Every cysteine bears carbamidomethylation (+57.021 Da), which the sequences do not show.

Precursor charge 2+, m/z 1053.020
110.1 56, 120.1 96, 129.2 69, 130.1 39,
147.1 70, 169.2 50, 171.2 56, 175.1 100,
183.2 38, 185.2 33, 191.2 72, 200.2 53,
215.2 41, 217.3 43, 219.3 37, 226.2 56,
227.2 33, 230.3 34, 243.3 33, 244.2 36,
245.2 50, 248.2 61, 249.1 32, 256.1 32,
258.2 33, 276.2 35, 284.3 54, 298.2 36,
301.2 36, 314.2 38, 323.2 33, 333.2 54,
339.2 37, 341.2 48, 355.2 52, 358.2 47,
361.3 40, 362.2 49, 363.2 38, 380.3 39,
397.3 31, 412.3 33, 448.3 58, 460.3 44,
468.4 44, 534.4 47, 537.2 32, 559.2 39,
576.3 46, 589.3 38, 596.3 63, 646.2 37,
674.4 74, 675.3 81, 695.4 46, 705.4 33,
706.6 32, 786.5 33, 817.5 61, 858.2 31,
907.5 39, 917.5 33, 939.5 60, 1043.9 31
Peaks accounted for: 120.1 [Imm-F] | 147.1 [y1] | 226.2 [b2] | 248.2 [y2] | 323.2 [b3-H2O] | 341.2 [b3] | 361.3 [y3] | 412.3 [b4] | 460.3 [y4] | 596.3 [b6] | 695.4 [b7] | 1043.9 [precursor-H2O²⁺]
Assignment: PQDAALVDFLCDNADVITK
Assignment confidence: 45%
Runners-up: QPDAALVDFLCDNADVITK - 30%
The peaks leave doubt about the order of one residue pair.
Measured neutral mass: 2104.025 Da

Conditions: Peptides were produced with trypsin as the protease. Instrument for these spectra: Orbitrap Fusion Lumos. Fragment tolerance: 0.5 m/z.